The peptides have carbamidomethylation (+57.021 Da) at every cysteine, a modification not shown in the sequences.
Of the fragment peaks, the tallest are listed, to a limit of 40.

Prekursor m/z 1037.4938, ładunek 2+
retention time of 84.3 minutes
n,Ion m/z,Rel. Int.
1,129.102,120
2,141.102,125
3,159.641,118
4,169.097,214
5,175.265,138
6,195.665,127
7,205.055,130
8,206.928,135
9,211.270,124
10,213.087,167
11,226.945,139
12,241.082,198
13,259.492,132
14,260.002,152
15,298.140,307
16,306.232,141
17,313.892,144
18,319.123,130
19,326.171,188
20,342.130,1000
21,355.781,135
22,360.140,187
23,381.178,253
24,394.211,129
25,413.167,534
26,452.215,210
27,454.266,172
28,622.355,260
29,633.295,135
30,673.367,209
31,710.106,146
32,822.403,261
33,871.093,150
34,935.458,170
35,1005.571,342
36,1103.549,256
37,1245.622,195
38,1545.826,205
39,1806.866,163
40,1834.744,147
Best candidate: (+42.01)-SETAPAETAAPAPVEKS(+79.97)PAK (0.90)
Chemical formula: C86H141N22O35P
Theoretical neutral mass: 2072.9667 Da
Mass error: +3.0 ppm
Explained intensity: 58%
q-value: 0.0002
Neutral mass: 2072.973 Da
Order not shown by the fragments: S1-T3, P5-T8, P11-A12, P13-K20
Ions assigned: y8 = 935.46; y10 +PA = 1103.55; y12 +AA = 1245.62; y16^2+ = 822.40; b3 +(+42.01)-SET = 360.14; y1-H2O = 129.10; y10-H3PO4 = 1005.57; y16-H3PO4 = 1545.83; b2-H2O = 241.08; b3-H2O = 342.13; b4-H2O = 413.17; internal AP-CO = 141.10; internal AP = 169.10; internal PAE = 298.14; internal PVE = 326.17; internal PVEK = 454.27; internal PAPVEK = 622.36

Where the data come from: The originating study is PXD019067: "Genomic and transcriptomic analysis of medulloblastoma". Organism: Mus musculus. Experimental condition: material: cerebellar neural progenitor cells (primary culture); extract: phosphopeptides. Proteins were cut into peptides with trypsin. Mass spectrometer used: LTQ Orbitrap Elite.